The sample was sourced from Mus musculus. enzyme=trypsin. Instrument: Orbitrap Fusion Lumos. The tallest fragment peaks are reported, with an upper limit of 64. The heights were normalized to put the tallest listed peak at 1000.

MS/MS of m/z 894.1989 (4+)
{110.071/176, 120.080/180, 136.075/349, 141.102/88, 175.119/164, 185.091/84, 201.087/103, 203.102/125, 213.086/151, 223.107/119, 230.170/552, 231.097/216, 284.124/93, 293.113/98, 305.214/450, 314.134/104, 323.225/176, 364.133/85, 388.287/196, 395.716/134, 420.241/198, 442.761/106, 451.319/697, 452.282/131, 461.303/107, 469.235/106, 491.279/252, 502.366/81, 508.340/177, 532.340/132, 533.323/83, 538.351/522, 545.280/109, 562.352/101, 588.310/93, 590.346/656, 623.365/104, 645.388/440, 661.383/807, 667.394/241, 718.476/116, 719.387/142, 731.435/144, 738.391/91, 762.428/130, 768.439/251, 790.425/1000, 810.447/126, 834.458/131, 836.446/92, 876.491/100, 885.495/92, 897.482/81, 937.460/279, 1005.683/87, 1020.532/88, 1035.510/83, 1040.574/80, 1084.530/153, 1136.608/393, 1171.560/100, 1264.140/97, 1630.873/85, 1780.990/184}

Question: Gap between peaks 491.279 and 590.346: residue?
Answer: A gap of 99.067 fits valine (V), residue mass 99.068.

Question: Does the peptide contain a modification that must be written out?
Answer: Yes. Reportable: a TMTpro tag on the N-terminus, oxidation on M6, a TMTpro tag on K15 and a TMTpro tag on K24.

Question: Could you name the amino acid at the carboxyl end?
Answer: Lysine, written K.

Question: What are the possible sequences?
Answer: [TMTpro]-GEVAEM[Oxidation]FSYEESNPK[TMTpro]DPAAETESK[TMTpro], 0.99

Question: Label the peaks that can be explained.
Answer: y1 (451.32), y2 (538.35), y3 (667.39), y4 (768.44), y5 (897.48), y8 (1136.61), y11 (1780.99), b2 (491.28), b3 (590.35), b4 (661.38), b5 (790.43), b6 (937.46), b7 (1084.53), b8 (1171.56), b7-CH4SO (1020.53), a3 (562.35), a5 (762.43), internal DP-CO (185.09), internal AE (201.09), internal ET-CO (203.10), internal DP (213.09), internal ET (231.10), internal DPA (284.12), internal YE (293.11), internal PK[TMTpro]D (645.39), internal SNPK[TMTpro] (731.44), imm. F (120.08), imm. Y (136.08), tag ion (305.21)

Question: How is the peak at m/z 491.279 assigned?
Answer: m/z: 491.279 | Ion: b2 | Description: the first 2 residues (GE), charge 1+